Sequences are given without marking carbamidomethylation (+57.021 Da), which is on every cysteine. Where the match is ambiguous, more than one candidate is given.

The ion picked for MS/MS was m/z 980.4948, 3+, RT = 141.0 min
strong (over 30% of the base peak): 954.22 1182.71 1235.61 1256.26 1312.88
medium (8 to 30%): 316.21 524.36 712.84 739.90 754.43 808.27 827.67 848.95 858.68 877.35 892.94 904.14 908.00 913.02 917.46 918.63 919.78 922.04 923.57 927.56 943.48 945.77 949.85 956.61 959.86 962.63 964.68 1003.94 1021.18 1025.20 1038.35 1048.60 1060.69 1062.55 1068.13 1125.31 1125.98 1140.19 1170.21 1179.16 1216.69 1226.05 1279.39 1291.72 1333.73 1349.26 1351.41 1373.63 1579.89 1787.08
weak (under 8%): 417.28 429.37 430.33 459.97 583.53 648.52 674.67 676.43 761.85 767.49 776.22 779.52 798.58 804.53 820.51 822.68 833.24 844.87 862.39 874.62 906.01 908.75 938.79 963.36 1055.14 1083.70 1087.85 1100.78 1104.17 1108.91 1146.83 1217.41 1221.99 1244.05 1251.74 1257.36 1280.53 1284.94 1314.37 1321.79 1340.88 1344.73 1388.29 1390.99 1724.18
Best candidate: TDVLFDEAYATQIKQEMEDELPIIK
Estimated probability: 0.99
Next best: none
Molecular formula: C131H207N29O45S | Calculated monoisotopic mass: 2938.4522 Da | Backbone bonds with an ion: 15 of 24 | Neutral mass: 2938.463 Da | Order taken from the database: T1-V3, T11-K14, E16-M17, D19-E20, P22-I23, I24-K25
Annotated peaks: 316.21 -> b3 | 429.37 -> b4 | 583.53 -> y5 | 798.58 -> b14²⁺ | 820.51 -> b7 | 827.67 -> y7 | 862.39 -> b15²⁺ | 908.00 -> y15²⁺ | 943.48 -> y16²⁺ | 956.61 -> y8 | 1025.20 -> y17²⁺ | 1060.69 -> y18²⁺ | 1125.31 -> y19²⁺ | 1170.21 -> b20-H2O²⁺ | 1179.16 -> b20²⁺ | 1182.71 -> y20²⁺ | 1216.69 -> y10 | 1235.61 -> b21²⁺ | 1256.26 -> y21²⁺ | 1312.88 -> y22²⁺ | 1340.88 -> b23²⁺ | 1344.73 -> y11 | 1388.29 -> b24-H2O²⁺

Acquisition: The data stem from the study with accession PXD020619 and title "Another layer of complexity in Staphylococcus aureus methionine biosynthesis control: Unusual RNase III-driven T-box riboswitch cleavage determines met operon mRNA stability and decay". Organism(s): Staphylococcus aureus subsp. aureus str. Newman. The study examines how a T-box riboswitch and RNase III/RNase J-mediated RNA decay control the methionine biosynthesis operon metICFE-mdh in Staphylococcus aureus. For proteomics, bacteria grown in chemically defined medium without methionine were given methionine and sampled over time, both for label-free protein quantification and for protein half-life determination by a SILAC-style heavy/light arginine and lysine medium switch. Digest: trypsin. Ion dissociation was performed by CID. MS2 resolution: low (0.5 m/z tolerance).